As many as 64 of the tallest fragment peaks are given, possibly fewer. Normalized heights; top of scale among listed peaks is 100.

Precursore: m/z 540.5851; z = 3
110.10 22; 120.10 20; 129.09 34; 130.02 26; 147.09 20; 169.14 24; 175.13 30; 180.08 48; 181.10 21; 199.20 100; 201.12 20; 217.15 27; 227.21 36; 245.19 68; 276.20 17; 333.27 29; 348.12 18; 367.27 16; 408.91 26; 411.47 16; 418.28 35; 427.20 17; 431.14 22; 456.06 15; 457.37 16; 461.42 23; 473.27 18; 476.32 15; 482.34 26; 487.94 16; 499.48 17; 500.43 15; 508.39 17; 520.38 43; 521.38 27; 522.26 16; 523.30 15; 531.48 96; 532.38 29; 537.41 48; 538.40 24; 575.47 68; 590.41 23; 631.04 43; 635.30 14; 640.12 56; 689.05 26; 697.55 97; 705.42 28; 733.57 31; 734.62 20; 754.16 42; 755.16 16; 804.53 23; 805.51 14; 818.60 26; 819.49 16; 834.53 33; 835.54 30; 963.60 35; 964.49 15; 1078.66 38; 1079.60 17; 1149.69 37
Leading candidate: LLDEADEEDEKTGR, probability 0.99
Modified residues: none
Error: +0.8 ppm
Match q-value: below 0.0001
Organism: Toxoplasma gondii
Neutral mass: 1618.733 Da
Fragment annotation: 175.13 y1; 199.20 a2; 227.21 b2; 333.27 y3; 408.91 y7-H2O²⁺; 427.20 y11³⁺; 461.42 y4; 482.34 y8²⁺; 575.47 y10²⁺; 590.41 y5; 640.12 y11²⁺; 697.55 y12²⁺; 705.42 y6; 754.16 y13²⁺; 834.53 y7; 963.60 y8; 964.49 y8+i; 1078.66 y9; 1079.60 y9+i; 1149.69 y10

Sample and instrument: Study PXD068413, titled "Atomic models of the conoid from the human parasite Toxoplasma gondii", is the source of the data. The material is from Toxoplasma gondii. Enzymatic digestion was performed using trypsin. MS instrument: Orbitrap Eclipse. Expect fragment mass errors of up to 0.5 m/z.